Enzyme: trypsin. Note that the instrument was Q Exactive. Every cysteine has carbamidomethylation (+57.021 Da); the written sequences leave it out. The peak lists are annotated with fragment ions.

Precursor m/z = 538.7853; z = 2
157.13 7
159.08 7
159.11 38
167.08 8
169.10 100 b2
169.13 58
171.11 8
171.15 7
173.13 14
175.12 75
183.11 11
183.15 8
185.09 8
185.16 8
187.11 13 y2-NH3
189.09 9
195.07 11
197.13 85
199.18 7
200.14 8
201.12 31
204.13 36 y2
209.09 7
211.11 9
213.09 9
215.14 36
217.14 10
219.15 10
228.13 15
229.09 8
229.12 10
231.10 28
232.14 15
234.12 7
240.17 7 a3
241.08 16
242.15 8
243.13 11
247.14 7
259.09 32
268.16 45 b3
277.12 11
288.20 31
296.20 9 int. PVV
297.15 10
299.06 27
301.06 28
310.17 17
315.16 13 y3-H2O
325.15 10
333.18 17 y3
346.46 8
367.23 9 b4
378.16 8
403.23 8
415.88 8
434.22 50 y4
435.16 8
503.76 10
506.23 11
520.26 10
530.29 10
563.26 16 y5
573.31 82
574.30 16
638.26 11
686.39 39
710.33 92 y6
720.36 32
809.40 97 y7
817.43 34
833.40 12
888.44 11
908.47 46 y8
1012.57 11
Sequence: APVVFETEGK
ID confidence: 0.99
Monoisotopic mass: 1075.5550 Da; Mass error: +1.0 ppm; Intensity explained: 33%; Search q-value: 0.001; Precursor neutral mass: 1075.556 Da; Order taken from the database: A1-P2, G9-K10